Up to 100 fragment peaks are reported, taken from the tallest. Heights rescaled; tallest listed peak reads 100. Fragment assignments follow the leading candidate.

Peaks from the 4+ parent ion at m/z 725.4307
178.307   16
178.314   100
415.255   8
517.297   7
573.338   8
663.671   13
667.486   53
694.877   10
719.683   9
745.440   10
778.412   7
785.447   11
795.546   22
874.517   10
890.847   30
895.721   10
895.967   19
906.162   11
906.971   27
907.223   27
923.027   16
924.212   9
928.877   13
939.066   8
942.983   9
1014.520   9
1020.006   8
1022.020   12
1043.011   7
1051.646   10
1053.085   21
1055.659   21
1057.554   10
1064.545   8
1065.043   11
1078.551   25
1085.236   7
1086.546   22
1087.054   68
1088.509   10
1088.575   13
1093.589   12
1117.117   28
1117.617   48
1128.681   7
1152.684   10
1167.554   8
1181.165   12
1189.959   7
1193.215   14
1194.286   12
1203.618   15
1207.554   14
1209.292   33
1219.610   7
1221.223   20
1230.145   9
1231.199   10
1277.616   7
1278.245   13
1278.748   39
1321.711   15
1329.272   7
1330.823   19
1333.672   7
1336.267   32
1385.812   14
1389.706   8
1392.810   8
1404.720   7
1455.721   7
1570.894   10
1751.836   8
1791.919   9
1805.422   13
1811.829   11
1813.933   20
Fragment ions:
* 517.297 = z5+H
* 667.486 = c6
* 785.447 = z15^2+
* 795.546 = c7
* 874.517 = c15^2+
* 890.847 = z24^3+
* 923.027 = z17^2+
* 1051.646 = c18^2+
* 1053.085 = z19^2+
* 1055.659 = c9
* 1117.117 = z20^2+
* 1117.617 = z20^2+ 13C
* 1128.681 = c20^2+
* 1152.684 = z11
* 1181.165 = z21^2+
* 1221.223 = c22^2+
* 1278.245 = c23^2+
* 1330.823 = c11
* 1570.894 = z15+H
Proposed peptide: VLIPVKQYPKFNFVGKILGPQGNTIK
Confidence: 90%
Error: +1.4 ppm | Intensity explained: 30% | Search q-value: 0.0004 | Species: Homo sapiens | Residues the ladder does not order: V1-L2, I3-V5, Y8-P9, K10-F11, N12-G15, K16-L18, G19-P20, Q21-G22, T24-K26

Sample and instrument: Material from Homo sapiens was analysed. The sample: material: frontal cortex; clinical group: Alzheimer disease; extract: sarkosyl-insoluble Tau fraction. Protein digestion was performed with trypsin. The spectra come from Orbitrap Fusion Lumos, and fragmentation was by EThcD.